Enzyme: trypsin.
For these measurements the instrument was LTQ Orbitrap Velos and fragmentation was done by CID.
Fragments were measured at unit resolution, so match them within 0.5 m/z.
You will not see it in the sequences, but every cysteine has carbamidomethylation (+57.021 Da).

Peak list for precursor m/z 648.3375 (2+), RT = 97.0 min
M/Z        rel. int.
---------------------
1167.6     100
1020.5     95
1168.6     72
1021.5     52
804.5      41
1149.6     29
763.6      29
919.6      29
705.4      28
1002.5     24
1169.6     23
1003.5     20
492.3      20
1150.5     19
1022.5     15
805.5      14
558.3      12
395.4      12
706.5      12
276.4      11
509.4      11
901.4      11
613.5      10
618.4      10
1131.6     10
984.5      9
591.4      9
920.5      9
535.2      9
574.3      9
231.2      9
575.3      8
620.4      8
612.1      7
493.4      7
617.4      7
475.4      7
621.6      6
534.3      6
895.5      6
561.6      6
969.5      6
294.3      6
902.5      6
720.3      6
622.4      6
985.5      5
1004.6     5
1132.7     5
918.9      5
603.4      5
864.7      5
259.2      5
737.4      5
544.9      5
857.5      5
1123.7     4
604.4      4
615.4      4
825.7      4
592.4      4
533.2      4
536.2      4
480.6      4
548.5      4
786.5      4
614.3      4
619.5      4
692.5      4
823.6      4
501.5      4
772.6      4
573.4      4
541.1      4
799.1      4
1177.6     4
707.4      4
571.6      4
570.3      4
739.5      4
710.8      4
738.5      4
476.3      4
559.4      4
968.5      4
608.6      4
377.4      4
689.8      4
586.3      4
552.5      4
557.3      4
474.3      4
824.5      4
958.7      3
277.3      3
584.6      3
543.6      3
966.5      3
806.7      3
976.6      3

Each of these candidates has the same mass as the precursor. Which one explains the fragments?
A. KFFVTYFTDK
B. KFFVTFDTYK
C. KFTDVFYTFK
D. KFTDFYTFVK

(C)
The counts of b and y ions that match are 7 for A, 7 for B, 19 for C and 10 for D.

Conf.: near certain, 99%
Peak labels: 259.2 = b(2)-NH3+, 294.3 = y(2)+, 395.4 = y(3)+, 474.3 = b(4)-H2O+, 492.3 = b(4)+, 493.4 = b(4)+ iso1, 558.3 = y(4)+, 559.4 = y(4)+ iso1, 573.4 = b(5)-H2O+, 574.3 = b(5)-NH3+, 591.4 = b(5)+, 592.4 = b(5)+ iso1, 705.4 = y(5)+, 706.5 = y(5)+ iso1, 720.3 = b(6)-H2O+, 804.5 = y(6)+, 805.5 = y(6)+ iso1, 901.4 = b(7)+, 919.6 = y(7)+, 920.5 = y(7)+ iso1, 984.5 = b(8)-H2O+, 1002.5 = b(8)+, 1020.5 = y(8)+, 1021.5 = y(8)+ iso1, 1131.6 = b(9)-H2O+, 1132.7 = b(9)-H2O+ iso1, 1149.6 = b(9)+, 1167.6 = y(9)+, 1168.6 = y(9)+ iso1